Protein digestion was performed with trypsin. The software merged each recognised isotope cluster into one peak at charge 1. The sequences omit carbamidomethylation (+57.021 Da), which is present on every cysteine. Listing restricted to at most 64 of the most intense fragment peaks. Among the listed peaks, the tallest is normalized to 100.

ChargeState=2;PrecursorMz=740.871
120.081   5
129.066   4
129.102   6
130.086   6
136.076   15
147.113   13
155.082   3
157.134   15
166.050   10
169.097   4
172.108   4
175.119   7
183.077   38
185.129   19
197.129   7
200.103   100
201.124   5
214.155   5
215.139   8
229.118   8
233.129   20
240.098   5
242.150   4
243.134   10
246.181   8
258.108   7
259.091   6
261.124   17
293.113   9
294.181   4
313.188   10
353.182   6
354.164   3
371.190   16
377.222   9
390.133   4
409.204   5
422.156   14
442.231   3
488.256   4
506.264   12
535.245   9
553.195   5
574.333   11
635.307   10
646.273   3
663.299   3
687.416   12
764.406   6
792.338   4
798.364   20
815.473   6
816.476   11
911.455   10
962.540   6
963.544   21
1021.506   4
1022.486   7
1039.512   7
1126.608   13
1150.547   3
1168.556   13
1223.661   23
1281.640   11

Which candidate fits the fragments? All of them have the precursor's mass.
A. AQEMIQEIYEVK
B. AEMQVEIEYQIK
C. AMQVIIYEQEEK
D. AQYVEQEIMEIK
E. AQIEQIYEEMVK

Answer: E
In terms of matched b and y ions, the counts are 4 for A, 1 for B, 1 for C, 3 for D and 13 for E.

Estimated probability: 0.99
Fragment assignments: {"147.113": "y1", "246.181": "y2", "377.222": "y3", "506.264": "y4", "635.307": "y5", "798.364": "y6", "911.455": "y7", "1039.512": "y8", "1168.556": "y9", "1281.640": "y10", "200.103": "b2", "313.188": "b3", "442.231": "b4", "129.102": "y1-H2O", "130.086": "y1-NH3", "488.256": "y4-H2O", "1021.506": "y8-H2O", "1022.486": "y8-NH3", "1150.547": "y9-H2O", "183.077": "b2-NH3", "172.108": "a2", "214.155": "internal QI-CO", "215.139": "internal IE-CO", "240.098": "internal EQ-H2O", "242.150": "internal QI", "243.134": "internal IE", "258.108": "internal EQ", "259.091": "internal EE", "293.113": "internal YE", "353.182": "internal QIE-H2O", "371.190": "internal QIE", "390.133": "internal EEM", "422.156": "internal YEE", "553.195": "internal YEEM", "136.076": "imm. Y"}